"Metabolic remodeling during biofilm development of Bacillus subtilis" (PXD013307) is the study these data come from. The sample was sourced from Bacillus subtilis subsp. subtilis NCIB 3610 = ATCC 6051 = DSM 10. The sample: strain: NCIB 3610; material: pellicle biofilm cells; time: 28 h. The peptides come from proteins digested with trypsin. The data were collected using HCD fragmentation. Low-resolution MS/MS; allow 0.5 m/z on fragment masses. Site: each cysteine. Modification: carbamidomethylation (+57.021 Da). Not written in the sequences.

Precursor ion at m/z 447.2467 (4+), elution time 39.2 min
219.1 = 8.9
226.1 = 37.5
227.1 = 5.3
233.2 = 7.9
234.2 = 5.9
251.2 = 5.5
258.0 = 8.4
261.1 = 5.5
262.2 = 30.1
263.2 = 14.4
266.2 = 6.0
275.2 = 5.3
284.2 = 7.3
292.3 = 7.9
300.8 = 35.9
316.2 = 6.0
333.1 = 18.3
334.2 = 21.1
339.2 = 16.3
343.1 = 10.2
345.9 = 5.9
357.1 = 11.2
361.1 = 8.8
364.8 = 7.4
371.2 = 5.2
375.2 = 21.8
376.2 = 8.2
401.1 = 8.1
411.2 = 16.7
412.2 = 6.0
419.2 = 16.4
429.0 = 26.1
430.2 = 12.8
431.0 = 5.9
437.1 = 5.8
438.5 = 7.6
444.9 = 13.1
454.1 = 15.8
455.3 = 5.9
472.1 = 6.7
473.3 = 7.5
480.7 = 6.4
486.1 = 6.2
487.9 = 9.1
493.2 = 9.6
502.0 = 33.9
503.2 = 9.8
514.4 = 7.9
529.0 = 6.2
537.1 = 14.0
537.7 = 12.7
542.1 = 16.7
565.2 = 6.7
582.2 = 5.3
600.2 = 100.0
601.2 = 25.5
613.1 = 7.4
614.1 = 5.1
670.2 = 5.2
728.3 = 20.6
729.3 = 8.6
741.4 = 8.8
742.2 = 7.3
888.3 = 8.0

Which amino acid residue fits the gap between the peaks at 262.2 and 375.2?
The interval measures 113.0 and matches leucine or isoleucine (L/I), residue mass 113.1.

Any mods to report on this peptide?
Negative.

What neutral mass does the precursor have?
It is 1784.958 Da, since (m/z − 1.00728) × 4 gives that value.

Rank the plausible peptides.
KHYQIAFNAIPQIDK [99%]

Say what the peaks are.
262.2 = y2 | 266.2 = b2 | 300.8 = y5²⁺ | 357.1 = y3-H2O or y6²⁺ | 371.2 = b6²⁺ | 375.2 = y3 | 401.1 = a3 | 411.2 = b3-H2O | 444.9 = b7²⁺ | 486.1 = y4-NH3 | 493.2 = b8-NH3²⁺ or b8-H2O²⁺ | 502.0 = b8²⁺ | 503.2 = y4 | 537.1 = b9²⁺ | 582.2 = y5-H2O | 600.2 = y5 | 601.2 = y5 M+1 | 741.4 = b6 | 888.3 = b7